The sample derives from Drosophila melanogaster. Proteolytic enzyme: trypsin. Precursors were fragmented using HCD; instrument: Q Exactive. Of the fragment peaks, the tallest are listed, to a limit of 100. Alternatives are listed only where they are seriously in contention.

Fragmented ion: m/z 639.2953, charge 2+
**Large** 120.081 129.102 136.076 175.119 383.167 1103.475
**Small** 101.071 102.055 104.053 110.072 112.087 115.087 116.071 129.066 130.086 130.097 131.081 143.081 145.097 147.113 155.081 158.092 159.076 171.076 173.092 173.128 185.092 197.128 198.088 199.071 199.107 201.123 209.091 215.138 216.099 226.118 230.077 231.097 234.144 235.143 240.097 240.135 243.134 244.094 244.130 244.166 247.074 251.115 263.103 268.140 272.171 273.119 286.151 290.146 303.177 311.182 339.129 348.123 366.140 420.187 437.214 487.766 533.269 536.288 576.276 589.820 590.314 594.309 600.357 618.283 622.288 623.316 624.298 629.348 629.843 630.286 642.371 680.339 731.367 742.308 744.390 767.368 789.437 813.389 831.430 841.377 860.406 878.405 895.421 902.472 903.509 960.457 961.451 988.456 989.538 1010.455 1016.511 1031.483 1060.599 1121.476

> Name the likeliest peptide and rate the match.
1. (pyro)-QRDQSGSVFDR [99%]

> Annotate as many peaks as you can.
101.07 = Q immonium, 112.09 = R-NH3 immonium, 120.08 = F immonium, 158.09 = y1-NH3, 175.12 = y1, 226.12 = GSV-H2O internal, 244.13 = GSV internal, 251.12 = b2-NH3, 268.14 = b2, 273.12 = y2-NH3, 290.15 = y2, 366.14 = b3-NH3, 383.17 = b3, 420.19 = y3-NH3, 437.21 = y3, 536.29 = y4, 623.32 = y5, 630.29 = p-H2O²⁺, 680.34 = y6, 742.31 = b7, 767.37 = y7, 813.39 = a8, 841.38 = b8, 878.41 = y8-NH3, 895.42 = y8, 960.46 = a9, 988.46 = b9, 1010.46 = y9, 1103.48 = b10

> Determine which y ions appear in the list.
y1, y2, y3, y4, y5, y6, y7, y8 and y9.